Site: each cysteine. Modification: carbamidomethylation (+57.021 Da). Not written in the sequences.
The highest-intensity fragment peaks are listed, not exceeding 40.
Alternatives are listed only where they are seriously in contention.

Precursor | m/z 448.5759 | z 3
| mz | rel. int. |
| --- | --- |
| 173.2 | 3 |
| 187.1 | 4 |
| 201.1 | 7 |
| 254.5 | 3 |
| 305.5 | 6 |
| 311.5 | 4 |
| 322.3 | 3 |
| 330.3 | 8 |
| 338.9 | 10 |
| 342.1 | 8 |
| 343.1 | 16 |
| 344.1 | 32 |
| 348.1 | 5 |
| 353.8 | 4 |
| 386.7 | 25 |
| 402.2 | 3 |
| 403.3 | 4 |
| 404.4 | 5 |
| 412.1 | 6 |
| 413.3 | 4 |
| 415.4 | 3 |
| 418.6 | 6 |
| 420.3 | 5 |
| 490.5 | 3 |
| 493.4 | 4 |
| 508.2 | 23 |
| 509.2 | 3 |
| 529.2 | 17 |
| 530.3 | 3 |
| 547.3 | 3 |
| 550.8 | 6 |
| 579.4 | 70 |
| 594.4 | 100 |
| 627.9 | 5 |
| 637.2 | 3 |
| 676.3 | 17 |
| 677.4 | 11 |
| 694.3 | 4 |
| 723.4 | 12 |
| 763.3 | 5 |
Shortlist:
1) ADPKPDVIWFR [99%]
Calculated mass: 1342.7034 Da; Explained intensity: 31%; Residues the ladder does not order: A1-D2, P3-K4, P5-V7, F10-R11
Assignments:
| m/z | ion |
|---|---|
| 187.1 | b2+ |
| 322.3 | y2+ |
| 386.7 | y9+++ |
| 412.1 | b4+ |
| 508.2 | y3+ |
| 579.4 | y9++ |
| 723.4 | b7+ |

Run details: organism=Drosophila melanogaster. The sample: material: whole larvae; genotype: act-Gal4, Gal80ts > UAS-Ihog-RFP; treatment: RFP-Trap pull-down of Ihog-RFP; time: 18 h transgene expression; extract: RFP-Trap immunoprecipitate. The digestion used trypsin. Peptides were fragmented with CID and the spectra were recorded on LTQ Orbitrap Velos. Fragment m/z values are accurate only to about 0.5.